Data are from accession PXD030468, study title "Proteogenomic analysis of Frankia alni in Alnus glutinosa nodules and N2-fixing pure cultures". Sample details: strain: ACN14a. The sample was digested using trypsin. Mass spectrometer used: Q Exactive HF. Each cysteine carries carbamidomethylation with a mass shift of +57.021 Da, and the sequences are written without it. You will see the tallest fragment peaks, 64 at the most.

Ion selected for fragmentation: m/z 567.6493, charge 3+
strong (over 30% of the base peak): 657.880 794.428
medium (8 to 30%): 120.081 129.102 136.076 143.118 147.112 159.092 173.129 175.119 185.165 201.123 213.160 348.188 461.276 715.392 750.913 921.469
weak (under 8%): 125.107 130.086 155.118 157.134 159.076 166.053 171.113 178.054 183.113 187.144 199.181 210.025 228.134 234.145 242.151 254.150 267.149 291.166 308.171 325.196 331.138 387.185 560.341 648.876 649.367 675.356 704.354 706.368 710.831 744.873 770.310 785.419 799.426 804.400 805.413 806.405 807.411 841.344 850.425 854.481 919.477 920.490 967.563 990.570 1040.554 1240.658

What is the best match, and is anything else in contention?
LSADPARPYAVVLGGSK
P(correct): 99%

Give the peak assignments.
147.112 (y1) | 234.145 (y2) | 291.166 (y3) | 348.188 (y4) | 461.276 (y5) | 560.341 (y6) | 990.570 (y10) | 657.880 (y13^2) | 715.392 (y14^2) | 750.913 (y15^2) | 794.428 (y16^2) | 201.123 (b2) | 387.185 (b4) | 1240.658 (b12) | 129.102 (y1-H2O) | 130.086 (y1-NH3) | 648.876 (y13-H2O^2) | 649.367 (y13-NH3^2) | 785.419 (y16-H2O^2) | 183.113 (b2-H2O) | 254.150 (b3-H2O) | 173.129 (a2) | 143.118 (internal AV-CO) | 159.076 (internal SA) | 171.113 (internal AV) | 185.165 (internal VL-CO) | 213.160 (internal VL) | 228.134 (internal LGG) | 325.196 (internal PAR) | 136.076 (imm Y)

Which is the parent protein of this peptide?
Phosphoglycerate kinase (pgk, Q0RH06), residues 191 to 207.

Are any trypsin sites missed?
None present.

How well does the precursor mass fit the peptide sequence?
The m/z should be 567.6492 in theory, so the error is +0.2 ppm.